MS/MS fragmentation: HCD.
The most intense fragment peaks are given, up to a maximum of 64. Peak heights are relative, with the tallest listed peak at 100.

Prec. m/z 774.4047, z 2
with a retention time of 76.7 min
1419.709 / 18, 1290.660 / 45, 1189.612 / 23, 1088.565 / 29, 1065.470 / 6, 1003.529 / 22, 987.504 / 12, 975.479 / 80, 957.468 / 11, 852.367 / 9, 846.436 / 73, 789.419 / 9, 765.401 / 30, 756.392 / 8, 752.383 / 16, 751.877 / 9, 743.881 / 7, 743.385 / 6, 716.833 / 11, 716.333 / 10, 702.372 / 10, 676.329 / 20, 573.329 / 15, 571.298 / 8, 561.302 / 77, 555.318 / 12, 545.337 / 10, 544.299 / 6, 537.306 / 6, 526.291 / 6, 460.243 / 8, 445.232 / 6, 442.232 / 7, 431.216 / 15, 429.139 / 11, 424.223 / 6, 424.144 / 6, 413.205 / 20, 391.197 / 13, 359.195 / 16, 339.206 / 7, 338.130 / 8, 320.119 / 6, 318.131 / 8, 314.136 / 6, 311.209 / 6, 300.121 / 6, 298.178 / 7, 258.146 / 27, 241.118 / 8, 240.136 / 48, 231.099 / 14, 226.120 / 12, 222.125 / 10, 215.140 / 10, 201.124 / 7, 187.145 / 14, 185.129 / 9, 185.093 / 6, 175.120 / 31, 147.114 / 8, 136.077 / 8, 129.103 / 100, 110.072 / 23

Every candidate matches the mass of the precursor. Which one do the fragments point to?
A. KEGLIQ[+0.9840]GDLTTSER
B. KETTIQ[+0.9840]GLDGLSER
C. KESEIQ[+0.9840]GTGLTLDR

B.

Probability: 99%
Fragment assignments: 175.120 [y1+]; 187.145 [int(TI-CO)]; 201.124 [int(LS)]; 215.140 [int(TI)]; 231.099 [int(ET)]; 240.136 [b2-H2O+]; 241.118 [b2-NH3+]; 258.146 [b2+]; 359.195 [b3+]; 391.197 [y3+]; 442.232 [b4-H2O+]; 445.232 [int(ETTI)]; 460.243 [b4+]; 545.337 [a5+]; 555.318 [b5-H2O+]; 561.302 [y5+]; 573.329 [b5+]; 676.329 [y6+]; 702.372 [b6+]; 765.401 [precursor-H2O++]; 789.419 [y7+]; 846.436 [y8+]; 957.468 [y9-H2O+]; 975.479 [y9+]; 987.504 [b9+]; 1088.565 [y10+]; 1189.612 [y11+]; 1290.660 [y12+]; 1419.709 [y13+]